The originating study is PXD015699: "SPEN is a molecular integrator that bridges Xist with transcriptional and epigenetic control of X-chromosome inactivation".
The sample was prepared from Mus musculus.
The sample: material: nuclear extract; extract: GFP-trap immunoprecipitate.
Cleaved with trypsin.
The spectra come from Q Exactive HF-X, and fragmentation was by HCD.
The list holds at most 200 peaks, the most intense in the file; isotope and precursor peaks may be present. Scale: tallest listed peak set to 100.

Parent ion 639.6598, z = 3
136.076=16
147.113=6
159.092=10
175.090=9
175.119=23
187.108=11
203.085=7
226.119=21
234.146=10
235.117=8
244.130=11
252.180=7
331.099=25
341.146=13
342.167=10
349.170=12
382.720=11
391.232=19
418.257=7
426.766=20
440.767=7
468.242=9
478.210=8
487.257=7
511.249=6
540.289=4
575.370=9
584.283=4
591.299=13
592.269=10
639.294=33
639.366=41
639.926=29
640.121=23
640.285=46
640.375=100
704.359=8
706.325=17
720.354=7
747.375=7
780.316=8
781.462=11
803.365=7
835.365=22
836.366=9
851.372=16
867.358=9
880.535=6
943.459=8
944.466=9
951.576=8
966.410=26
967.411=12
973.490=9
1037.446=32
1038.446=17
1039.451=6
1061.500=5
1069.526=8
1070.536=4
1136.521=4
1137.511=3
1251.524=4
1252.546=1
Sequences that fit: {"KIKAPQDVAMEDLEDKS": "confident"}
Calculated monoisotopic mass: 1915.9561 Da
Mass error: +0.8 ppm
Matched intensity: 32%
Bond coverage: 10 of 16
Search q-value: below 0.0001
Species: Mus musculus
Measured neutral mass: 1915.958 Da
Assignments: y2 (234.15) | y3 (349.17) | y3(2+) (175.09) | y4 (478.21) | y5 (591.30) | y6 (706.33) | y7 (835.37) | y8 (966.41) | y9 (1037.45) | y10 (1136.52) | y11 (1251.52) | b7 (781.46) | b7(2+) (391.23) | b8 (880.54) | b8(2+) (440.77) | b9 (951.58) | b7-NH3(2+) (382.72) | int. PQD (341.15) | int. PQDVA (511.25) | y7 iso1 (836.37) | y8 iso1 (967.41) | y9 iso1 (1038.45) | y9 iso2 (1039.45)